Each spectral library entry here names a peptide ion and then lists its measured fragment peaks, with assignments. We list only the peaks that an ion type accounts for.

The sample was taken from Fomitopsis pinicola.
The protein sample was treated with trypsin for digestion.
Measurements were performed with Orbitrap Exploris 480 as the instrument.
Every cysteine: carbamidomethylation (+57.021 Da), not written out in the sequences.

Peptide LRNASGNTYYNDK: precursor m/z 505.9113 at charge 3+
129.103,72% (y1-H2O)
130.087,35% (y1-NH3)
136.076,100% (immonium Y)
147.113,47% (y1)
262.137,21% (y2)
376.182,24% (y3)
539.246,57% (y4)
542.303,24% (b5)
702.312,28% (y5)
713.359,24% (b7)
Confidence: very strong, 99%

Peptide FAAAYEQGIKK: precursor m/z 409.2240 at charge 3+
120.081,100% (immonium F)
129.102,25% (y1-H2O)
130.086,6% (y1-NH3)
136.076,28% (immonium Y)
143.081,15% (int(AA))
147.112,14% (y1)
191.118,19% (a2)
219.112,8% (b2)
275.208,9% (y2)
433.243,9% (y7^2)
468.763,4% (y8^2)
504.278,4% (y9^2)
556.347,5% (y5-NH3)
573.369,6% (y5)
684.406,6% (y6-H2O)
702.415,8% (y6)
865.482,12% (y7)
936.526,6% (y8)
Confidence: very strong, 99%